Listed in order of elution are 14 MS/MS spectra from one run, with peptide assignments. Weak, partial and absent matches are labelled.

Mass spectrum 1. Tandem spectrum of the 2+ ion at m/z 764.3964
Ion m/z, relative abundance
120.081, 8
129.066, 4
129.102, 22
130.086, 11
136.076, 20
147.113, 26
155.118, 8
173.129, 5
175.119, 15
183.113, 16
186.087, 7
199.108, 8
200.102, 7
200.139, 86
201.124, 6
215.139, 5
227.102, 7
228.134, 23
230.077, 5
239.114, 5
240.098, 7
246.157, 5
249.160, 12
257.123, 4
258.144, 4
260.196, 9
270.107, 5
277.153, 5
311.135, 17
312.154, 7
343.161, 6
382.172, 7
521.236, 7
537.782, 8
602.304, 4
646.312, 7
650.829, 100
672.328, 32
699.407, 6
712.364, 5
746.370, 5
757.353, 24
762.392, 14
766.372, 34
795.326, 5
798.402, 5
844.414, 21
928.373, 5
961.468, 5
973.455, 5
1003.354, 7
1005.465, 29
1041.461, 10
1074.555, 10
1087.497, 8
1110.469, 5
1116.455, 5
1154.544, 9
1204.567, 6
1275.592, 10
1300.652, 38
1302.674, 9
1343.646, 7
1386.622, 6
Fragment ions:
* 147.113 = y1 +K
* 260.196 = y2 +L
* 1074.555 = y9
* 537.782 = y9++
* 602.304 = y10++ +E
* 1300.652 = y11 +P
* 650.829 = y11++
* 228.134 = b2 +NI
* 129.102 = y1-H2O
* 130.086 = y1-NH3
* 200.139 = a2
* 199.108 = internal PE-CO
* 227.102 = internal PE
* 136.076 = Y immonium
Putative peptide: NIPEGSHQYELLK (0.90)
PTMs: none | Theoretical neutral mass: 1526.7729 Da

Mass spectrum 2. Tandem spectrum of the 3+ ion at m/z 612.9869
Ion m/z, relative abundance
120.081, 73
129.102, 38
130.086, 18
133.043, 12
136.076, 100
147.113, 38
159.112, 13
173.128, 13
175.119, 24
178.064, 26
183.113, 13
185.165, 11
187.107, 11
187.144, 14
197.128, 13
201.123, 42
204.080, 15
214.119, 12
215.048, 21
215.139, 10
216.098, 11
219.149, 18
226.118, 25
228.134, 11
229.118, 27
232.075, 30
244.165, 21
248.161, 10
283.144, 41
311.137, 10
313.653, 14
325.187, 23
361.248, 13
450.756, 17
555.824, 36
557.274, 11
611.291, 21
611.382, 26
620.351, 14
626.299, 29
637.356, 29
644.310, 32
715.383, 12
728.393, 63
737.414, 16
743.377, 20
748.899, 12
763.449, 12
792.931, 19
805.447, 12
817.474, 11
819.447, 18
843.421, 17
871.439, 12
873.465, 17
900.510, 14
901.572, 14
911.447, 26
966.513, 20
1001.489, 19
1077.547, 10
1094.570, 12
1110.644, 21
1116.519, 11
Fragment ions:
* 147.113 = y1 +K
* 361.248 = y3 +TL
* 819.447 = y7
* 966.513 = y8 +F
* 1094.570 = y9 +Q
* 557.274 = b6
* 644.310 = b7 +S
* 743.377 = b8 +V
* 871.439 = b9 +Q
* 129.102 = y1-H2O
* 130.086 = y1-NH3
* 1077.547 = y9-NH3
* 626.299 = b7-H2O
* 313.653 = b7-H2O++
* 1001.489 = b10-NH3
* 715.383 = a8
* 120.081 = F immonium
Putative peptide: TRGGGQSVQFTDIETLK (0.90)
PTMs: none | Theoretical neutral mass: 1835.9377 Da

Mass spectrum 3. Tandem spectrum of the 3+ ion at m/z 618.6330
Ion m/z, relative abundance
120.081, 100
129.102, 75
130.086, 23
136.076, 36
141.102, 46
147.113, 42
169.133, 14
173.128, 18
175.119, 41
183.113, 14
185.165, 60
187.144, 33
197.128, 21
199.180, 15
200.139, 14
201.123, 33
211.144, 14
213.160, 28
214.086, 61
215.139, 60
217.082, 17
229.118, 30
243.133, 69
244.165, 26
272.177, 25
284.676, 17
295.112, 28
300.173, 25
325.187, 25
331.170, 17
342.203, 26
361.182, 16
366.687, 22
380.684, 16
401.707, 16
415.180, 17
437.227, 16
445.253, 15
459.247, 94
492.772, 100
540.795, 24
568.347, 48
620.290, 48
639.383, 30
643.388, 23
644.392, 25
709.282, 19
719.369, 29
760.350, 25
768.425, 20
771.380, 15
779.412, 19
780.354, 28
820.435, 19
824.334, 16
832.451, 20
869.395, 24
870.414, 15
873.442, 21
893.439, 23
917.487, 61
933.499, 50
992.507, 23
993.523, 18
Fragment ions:
* 147.113 = y1 +K
* 820.435 = y7
* 917.487 = y8 +P
* 459.247 = y8++
* 295.112 = b2 +FM(ox)
* 709.282 = b6
* 129.102 = y1-H2O
* 130.086 = y1-NH3
* 771.380 = y14-H2O++
* 342.203 = internal IDL
* 415.180 = internal ADID
* 120.081 = F immonium
Putative peptide: FM(ox)ADIDLDPGC(cam)TLNKK (0.90)
PTMs: oxidation on M2 and carbamidomethylation on C11 | Theoretical neutral mass: 1852.8699 Da

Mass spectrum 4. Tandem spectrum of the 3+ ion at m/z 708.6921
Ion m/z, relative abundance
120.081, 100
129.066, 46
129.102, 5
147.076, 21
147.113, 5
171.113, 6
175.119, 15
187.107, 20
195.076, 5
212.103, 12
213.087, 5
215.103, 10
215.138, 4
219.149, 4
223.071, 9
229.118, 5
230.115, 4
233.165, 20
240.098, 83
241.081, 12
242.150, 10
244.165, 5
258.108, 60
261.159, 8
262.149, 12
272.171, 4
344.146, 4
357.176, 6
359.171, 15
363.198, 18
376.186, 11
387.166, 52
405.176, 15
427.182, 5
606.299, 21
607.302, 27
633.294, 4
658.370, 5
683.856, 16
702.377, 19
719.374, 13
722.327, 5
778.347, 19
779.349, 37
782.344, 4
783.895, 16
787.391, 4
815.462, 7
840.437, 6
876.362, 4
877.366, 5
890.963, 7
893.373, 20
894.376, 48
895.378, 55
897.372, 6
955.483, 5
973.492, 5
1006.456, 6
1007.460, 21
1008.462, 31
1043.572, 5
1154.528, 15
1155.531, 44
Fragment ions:
* 175.119 = y1 +R
* 683.856 = y13++
* 719.374 = y14++ +A
* 783.895 = y15++ +E
* 840.437 = y16++ +L
* 890.963 = y17++ +T
* 955.483 = y18++ +E
* 215.103 = b2 +DV
* 344.146 = b3 +E
* 427.182 = b4-H2O
* 187.107 = a2
Putative peptide: DVETLEAPEGRPDSGVPSLR (0.90)
PTMs: none | Theoretical neutral mass: 2123.0495 Da

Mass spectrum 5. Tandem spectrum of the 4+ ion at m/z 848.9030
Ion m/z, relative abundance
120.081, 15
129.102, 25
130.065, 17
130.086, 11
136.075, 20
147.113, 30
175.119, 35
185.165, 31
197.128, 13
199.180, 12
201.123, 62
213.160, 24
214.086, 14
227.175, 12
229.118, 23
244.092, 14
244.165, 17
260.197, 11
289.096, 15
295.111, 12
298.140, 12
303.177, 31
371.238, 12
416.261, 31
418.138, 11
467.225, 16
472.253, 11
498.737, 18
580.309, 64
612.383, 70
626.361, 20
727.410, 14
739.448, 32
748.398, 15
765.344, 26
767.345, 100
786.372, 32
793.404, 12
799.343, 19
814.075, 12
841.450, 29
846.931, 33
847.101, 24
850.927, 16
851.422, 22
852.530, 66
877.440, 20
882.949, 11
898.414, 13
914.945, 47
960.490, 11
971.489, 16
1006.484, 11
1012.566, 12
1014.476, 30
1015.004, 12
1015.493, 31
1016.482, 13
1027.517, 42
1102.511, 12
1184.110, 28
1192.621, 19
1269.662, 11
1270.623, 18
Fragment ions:
* 147.113 = y1 +K
* 260.197 = y2 +I
* 793.404 = y17++
* 914.945 = y20++ +GAD
* 971.489 = y21++ +L
* 1015.004 = y22++ +S
* 467.225 = b4
* 580.309 = b5 +L
* 748.398 = b7 +PA
* 877.440 = b8 +E
* 1006.484 = b9 +E
* 129.102 = y1-H2O
* 130.086 = y1-NH3
* 882.949 = y20-CH4SO++
Putative peptide: HTEVLPAEEENDSLGADGTHGAGAM(ox)ESAAGVLIK (0.90)
PTMs: oxidation on M25 | Theoretical neutral mass: 3391.5838 Da

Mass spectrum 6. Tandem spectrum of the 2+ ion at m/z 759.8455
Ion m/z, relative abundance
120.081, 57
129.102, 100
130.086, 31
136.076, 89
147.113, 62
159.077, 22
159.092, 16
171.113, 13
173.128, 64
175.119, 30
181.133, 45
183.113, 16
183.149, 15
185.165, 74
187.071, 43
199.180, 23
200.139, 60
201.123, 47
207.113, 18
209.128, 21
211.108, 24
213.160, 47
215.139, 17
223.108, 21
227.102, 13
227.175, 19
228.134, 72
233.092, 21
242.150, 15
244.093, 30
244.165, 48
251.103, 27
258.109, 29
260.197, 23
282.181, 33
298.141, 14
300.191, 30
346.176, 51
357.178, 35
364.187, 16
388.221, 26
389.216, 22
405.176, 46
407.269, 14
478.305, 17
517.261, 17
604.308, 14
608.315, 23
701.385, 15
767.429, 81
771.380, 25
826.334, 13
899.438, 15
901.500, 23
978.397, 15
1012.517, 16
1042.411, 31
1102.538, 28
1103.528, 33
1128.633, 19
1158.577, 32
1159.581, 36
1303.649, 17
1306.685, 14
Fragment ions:
* 147.113 = y1 +K
* 826.334 = y7
* 1042.411 = y9 +TD
* 251.103 = b2 +YS
* 364.187 = b3 +L
* 129.102 = y1-H2O
* 130.086 = y1-NH3
* 233.092 = b2-H2O
* 346.176 = b3-H2O
* 223.108 = a2
* 136.076 = Y immonium
* 159.092 = W immonium
Putative peptide: YSLLTDGSWDM(ox)SK (0.90)
PTMs: oxidation on M11 | Theoretical neutral mass: 1517.6708 Da

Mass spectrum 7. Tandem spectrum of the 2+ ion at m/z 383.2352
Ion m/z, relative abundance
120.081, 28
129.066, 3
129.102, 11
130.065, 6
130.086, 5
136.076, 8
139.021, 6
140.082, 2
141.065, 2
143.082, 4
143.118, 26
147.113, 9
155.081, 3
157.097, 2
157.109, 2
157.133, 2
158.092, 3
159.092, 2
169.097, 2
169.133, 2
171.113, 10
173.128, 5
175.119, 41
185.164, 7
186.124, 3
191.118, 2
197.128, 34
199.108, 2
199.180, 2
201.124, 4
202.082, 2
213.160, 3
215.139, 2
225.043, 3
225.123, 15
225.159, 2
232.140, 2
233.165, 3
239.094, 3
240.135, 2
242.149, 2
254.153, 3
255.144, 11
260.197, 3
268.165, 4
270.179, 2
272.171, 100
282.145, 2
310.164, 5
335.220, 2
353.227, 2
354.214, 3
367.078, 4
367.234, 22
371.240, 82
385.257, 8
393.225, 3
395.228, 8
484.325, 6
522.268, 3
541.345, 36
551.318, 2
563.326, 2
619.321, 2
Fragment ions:
* 175.119 = y1 +R
* 272.171 = y2 +P
* 371.240 = y3 +V
* 484.325 = y4 +L
* 541.345 = y5 +G
* 225.123 = b2 +(pyro)-QL
* 282.145 = b3 +G
* 395.228 = b4 +L
* 157.109 = y1-H2O
* 158.092 = y1-NH3
* 255.144 = y2-NH3
* 353.227 = y3-H2O
* 354.214 = y3-NH3
* 197.128 = a2
* 254.153 = a3
* 367.234 = a4
* 143.118 = internal LG-CO
* 171.113 = internal LG
* 185.164 = internal LV-CO
* 213.160 = internal LV
* 270.179 = internal GLV
Putative peptide: (pyro)-QLGLVPR (0.99)
PTMs: cyclisation to pyroglutamate on the N-terminus | Theoretical neutral mass: 764.4545 Da

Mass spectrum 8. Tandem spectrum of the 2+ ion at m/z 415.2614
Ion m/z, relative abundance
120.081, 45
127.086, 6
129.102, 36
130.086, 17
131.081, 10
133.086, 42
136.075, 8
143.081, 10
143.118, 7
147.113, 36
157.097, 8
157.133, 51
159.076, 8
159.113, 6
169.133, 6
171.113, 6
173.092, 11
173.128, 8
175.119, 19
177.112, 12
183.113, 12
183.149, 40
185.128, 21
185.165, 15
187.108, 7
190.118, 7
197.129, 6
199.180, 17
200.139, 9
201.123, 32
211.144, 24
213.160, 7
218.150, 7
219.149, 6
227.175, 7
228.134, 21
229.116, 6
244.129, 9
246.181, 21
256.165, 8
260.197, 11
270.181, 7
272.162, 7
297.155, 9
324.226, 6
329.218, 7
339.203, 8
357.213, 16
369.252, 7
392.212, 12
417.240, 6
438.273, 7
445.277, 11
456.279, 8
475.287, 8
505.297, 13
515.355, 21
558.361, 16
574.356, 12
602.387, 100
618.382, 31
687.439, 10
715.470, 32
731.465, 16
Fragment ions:
* 147.113 = y1 +K
* 246.181 = y2 +V
* 558.361 = y5 +AQL
* 159.076 = b2 +TG
* 272.162 = b3 +I
* 129.102 = y1-H2O
* 130.086 = y1-NH3
* 131.081 = a2
Putative peptide: TGIAQLVK (0.55); or other (0.45)

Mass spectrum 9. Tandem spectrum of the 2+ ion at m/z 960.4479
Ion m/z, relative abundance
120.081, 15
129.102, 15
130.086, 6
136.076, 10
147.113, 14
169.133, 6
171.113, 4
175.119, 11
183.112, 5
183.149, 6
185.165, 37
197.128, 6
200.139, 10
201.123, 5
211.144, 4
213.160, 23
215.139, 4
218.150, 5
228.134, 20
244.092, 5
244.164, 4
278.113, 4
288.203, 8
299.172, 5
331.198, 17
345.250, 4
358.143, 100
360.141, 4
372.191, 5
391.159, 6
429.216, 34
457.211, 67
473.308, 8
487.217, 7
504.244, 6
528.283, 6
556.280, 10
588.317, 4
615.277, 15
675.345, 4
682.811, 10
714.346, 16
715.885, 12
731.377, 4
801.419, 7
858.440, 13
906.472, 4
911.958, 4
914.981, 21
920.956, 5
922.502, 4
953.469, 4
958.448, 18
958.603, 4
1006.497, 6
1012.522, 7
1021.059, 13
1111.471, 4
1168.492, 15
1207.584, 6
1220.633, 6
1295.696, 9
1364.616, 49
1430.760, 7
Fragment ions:
* 147.113 = y1 +K
* 1111.471 = y9
* 1168.492 = y10 +G
* 1364.616 = y12 +PV
* 682.811 = y12++
* 358.143 = b3 +(pyro)-QVM(ox)
* 457.211 = b4 +V
* 556.280 = b5 +V
* 906.472 = b9
* 129.102 = y1-H2O
* 130.086 = y1-NH3
* 183.112 = a2
* 429.216 = a4
* 528.283 = a5
* 136.076 = Y immonium
Putative peptide: (pyro)-QVM(ox)VVPVGPTC(cam)DEYAQK (0.80); or (pyro)-QVM(ox)VVPVGPTC(cam)DEYQAK (0.10)

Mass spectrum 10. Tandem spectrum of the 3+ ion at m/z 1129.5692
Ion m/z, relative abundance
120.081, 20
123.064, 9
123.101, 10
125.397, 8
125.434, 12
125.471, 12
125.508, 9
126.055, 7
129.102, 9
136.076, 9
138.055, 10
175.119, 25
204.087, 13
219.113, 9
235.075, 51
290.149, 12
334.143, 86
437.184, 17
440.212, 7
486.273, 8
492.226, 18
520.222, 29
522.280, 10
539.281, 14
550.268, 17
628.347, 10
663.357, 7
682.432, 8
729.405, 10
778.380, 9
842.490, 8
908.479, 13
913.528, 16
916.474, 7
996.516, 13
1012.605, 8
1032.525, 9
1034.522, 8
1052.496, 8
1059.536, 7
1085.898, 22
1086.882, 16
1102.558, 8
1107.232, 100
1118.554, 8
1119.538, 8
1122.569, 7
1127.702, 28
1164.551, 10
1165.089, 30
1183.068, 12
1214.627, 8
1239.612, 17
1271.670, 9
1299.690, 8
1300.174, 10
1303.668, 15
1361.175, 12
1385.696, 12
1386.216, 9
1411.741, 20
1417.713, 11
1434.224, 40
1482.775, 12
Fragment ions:
* 175.119 = y1 +R
* 916.474 = y8
* 1411.741 = y13
* 1482.775 = y14 +A
* 908.479 = y17++ +PHV
* 1165.089 = y22++
* 1214.627 = y23++ +V
* 1385.696 = y27++
* 1434.224 = y28++ +P
* 235.075 = b2 +SM(ox)
* 334.143 = b3 +V
* 520.222 = b4 +W
* 492.226 = a4
* 440.212 = internal PGDGL
* 539.281 = internal PGDGLV
Putative peptide: SM(ox)VWPGDGLVPDTAEPHVAPSPTLPSTEDVIR (0.90)
PTMs: oxidation on M2 | Theoretical neutral mass: 3385.6500 Da

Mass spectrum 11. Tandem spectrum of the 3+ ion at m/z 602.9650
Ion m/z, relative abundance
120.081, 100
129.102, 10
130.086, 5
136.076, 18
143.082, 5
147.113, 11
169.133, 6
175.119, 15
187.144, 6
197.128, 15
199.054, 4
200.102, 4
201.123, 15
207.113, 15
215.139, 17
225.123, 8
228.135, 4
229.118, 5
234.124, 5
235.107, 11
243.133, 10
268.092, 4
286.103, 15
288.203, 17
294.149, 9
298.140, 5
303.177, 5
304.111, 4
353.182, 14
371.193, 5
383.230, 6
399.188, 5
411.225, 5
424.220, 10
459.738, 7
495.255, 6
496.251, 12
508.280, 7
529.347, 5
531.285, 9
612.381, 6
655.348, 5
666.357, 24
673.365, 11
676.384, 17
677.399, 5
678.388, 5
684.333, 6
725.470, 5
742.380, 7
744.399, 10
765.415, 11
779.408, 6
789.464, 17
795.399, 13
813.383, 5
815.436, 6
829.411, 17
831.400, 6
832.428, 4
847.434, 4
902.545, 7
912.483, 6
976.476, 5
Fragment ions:
* 147.113 = y1 +K
* 294.149 = y2 +M(ox)
* 508.280 = y4 +TL
* 655.348 = y5 +F
* 742.380 = y6 +S
* 829.411 = y7 +S
* 976.476 = y8 +F
* 243.133 = b2 +EI
* 371.193 = b3 +Q
* 684.333 = b6 +AQN
* 831.400 = b7 +F
* 129.102 = y1-H2O
* 130.086 = y1-NH3
* 765.415 = y7-CH4SO
* 912.483 = y8-CH4SO
* 225.123 = b2-H2O
* 353.182 = b3-H2O
* 424.220 = b4-H2O
* 813.383 = b7-H2O
* 215.139 = a2
* 120.081 = F immonium
Putative peptide: EIQAQNFFSSFTLM(ox)K (0.99)
PTMs: oxidation on M14 | Theoretical neutral mass: 1805.8658 Da
Likely also present: YGLSAAAAAAAAAAAAVEQR, 3+, precursor 601.99. Ions: y1 175.119, y2 303.177, y4 531.285, y6 673.365, y7 744.399, y8 815.436, b10 847.434

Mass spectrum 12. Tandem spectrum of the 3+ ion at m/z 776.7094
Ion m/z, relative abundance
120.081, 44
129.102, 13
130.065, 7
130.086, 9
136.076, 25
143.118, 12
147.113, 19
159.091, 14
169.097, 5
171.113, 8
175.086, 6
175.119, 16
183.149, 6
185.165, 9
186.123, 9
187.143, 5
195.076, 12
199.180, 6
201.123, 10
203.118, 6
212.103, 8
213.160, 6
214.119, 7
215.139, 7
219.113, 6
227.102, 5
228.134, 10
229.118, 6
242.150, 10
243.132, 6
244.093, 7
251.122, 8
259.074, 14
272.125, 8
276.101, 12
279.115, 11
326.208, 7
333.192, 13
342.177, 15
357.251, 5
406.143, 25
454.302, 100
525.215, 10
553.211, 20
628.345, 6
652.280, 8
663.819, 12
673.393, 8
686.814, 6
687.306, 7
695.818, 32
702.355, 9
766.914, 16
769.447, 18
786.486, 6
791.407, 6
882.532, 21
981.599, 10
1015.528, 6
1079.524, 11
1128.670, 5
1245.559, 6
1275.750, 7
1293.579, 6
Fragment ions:
* 147.113 = y1 +K
* 333.192 = y2 +W
* 1293.579 = y11
* 695.818 = y12++ +P
* 279.115 = b2 +FM
* 129.102 = y1-H2O
* 130.086 = y1-NH3
* 663.819 = y12-CH4SO++
* 686.814 = y12-H2O++
* 687.306 = y12-NH3++
* 251.122 = a2
* 120.081 = F immonium
* 159.091 = W immonium
Putative peptide: FMVQTIFAPPNTSDM(ox)EAVWK (0.90)
PTMs: oxidation on M15 | Theoretical neutral mass: 2327.0966 Da
Likely also present: QM(ox)FFVISLDPPIK, 2+, precursor 775.92. Ions: b2 276.101, y3 357.251, y4 454.302, y7 769.447, y8 882.532, y9 981.599, y10 1128.670

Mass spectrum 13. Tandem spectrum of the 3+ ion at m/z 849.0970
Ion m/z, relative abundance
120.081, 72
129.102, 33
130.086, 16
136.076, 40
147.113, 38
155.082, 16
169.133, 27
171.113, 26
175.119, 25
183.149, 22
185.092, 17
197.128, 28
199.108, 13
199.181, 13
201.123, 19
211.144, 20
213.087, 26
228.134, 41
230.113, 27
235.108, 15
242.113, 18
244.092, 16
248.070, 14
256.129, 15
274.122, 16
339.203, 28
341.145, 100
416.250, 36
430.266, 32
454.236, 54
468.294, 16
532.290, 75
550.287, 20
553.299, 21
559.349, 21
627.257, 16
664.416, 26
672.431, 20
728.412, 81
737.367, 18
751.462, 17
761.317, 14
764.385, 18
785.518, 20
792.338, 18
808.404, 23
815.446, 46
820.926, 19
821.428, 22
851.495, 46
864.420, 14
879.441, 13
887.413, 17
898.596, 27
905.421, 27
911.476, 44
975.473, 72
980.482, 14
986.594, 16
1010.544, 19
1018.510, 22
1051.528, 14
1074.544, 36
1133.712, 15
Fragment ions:
* 175.119 = y1 +R
* 532.290 = y4 +PM(ox)L
* 728.412 = y6 +PV
* 815.446 = y7 +S
* 975.473 = y8 +C(cam)
* 1074.544 = y9 +V
* 764.385 = y13++
* 820.926 = y14++ +L
* 235.108 = b2 +FS
* 792.338 = b7
* 905.421 = b8 +I
* 1018.510 = b9 +L
* 468.294 = y4-CH4SO
* 664.416 = y6-CH4SO
* 911.476 = y8-CH4SO
* 1010.544 = y9-CH4SO
* 887.413 = b8-H2O
* 341.145 = internal PDQ
* 553.299 = internal PDQIV
* 120.081 = F immonium
* 821.428 = y14++ isotope
Putative peptide: FSLDEEAILPDQIVC(cam)SPVPM(ox)LR (0.90)
PTMs: carbamidomethylation on C15 and oxidation on M20 | Theoretical neutral mass: 2544.2604 Da

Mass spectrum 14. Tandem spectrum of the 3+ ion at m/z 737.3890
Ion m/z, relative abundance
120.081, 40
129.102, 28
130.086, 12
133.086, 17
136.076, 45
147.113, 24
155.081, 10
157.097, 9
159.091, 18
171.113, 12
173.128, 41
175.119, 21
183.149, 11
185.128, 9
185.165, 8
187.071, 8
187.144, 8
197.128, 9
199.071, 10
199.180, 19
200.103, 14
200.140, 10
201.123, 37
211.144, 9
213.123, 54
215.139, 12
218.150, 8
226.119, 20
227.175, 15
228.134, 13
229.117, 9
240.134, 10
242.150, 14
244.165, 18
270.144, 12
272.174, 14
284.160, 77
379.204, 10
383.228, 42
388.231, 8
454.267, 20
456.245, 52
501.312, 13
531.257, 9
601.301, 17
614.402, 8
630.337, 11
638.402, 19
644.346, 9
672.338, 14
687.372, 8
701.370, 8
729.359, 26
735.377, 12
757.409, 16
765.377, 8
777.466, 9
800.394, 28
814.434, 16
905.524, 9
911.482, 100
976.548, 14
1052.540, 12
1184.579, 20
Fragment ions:
* 147.113 = y1 +K
* 218.150 = y2 +A
* 757.409 = y7
* 379.204 = y7++
* 814.434 = y8 +G
* 911.482 = y9 +P
* 456.245 = y9++
* 1184.579 = y12 +GSE
* 213.123 = b2 +(ac)-AV
* 284.160 = b3 +A
* 383.228 = b4 +V
* 454.267 = b5 +A
* 601.301 = b6 +M(ox)
* 672.338 = b7 +A
* 729.359 = b8 +G
* 800.394 = b9 +A
* 129.102 = y1-H2O
* 130.086 = y1-NH3
* 200.140 = y2-H2O
* 201.123 = y2-NH3
* 185.128 = a2
* 644.346 = a7
* 155.081 = internal PG
* 171.113 = internal VA
* 199.180 = internal LI-CO
* 200.103 = internal AGA
* 226.119 = internal GPA
* 227.175 = internal LI
* 242.150 = internal AVA
Putative peptide: (ac)-AVAVAM(ox)AGALIGSEPGPAEELAK (0.99)
PTMs: acetylation on the N-terminus and oxidation on M6 | Theoretical neutral mass: 2209.1300 Da

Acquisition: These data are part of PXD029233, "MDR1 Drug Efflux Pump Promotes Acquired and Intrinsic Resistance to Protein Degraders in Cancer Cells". The sample was obtained from Homo sapiens. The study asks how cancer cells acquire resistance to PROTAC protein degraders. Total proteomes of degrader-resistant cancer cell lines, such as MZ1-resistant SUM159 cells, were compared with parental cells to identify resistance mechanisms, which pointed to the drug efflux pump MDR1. The sample: strain: SUM159; material: cancer cells; resistance: MZ1-resistant; extract: total proteome. The proteins underwent trypsin digestion. The peptide ions were fragmented by HCD.